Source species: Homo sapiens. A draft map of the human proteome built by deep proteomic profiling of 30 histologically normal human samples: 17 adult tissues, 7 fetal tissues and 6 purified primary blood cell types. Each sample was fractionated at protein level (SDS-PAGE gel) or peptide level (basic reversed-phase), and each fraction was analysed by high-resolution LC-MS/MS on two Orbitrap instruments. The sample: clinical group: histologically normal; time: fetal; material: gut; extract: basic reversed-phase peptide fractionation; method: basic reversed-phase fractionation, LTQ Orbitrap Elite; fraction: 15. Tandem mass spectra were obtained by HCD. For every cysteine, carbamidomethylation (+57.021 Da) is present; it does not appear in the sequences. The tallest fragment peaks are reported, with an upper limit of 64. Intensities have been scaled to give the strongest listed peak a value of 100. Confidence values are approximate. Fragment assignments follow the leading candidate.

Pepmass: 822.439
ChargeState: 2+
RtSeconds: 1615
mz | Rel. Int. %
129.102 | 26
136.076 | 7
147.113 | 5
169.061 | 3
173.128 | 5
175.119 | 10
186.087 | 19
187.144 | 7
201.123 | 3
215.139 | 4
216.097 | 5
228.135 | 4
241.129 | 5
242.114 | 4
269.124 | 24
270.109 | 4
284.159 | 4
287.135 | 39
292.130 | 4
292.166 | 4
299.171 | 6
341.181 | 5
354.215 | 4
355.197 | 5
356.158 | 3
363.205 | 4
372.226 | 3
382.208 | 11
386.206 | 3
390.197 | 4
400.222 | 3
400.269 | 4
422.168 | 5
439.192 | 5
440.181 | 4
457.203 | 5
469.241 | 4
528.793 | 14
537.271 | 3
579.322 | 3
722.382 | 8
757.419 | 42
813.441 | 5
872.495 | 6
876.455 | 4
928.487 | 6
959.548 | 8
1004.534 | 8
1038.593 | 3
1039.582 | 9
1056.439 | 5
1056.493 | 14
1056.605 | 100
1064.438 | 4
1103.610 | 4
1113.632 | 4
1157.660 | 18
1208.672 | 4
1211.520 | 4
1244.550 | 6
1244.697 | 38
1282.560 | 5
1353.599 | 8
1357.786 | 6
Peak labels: 147.11 y1 +K, 400.27 y3 +RP, 872.50 y8, 528.79 y10^2 +PS, 579.32 y11^2 +T, 186.09 b2 +AN, 287.14 b3 +T, 400.22 b4 +L, 129.10 y1-18, 169.06 b2-17, 269.12 b3-18, 270.11 b3-17, 382.21 b4-18, 469.24 b5-18, 372.23 a4, 813.44 prec-18^2, 242.11 PSG internal
Rank 1: ANTLSTPSGSSLQRPK - very high, 99%
Modified residues: none; Chemical formula: C68H118N22O25; Theoretical neutral mass: 1642.8638 Da; Protein match: Biorientation of chromosomes in cell division protein 1-like 1 (BOD1L1, Q8NFC6); Location: 1091-1106; Species: Homo sapiens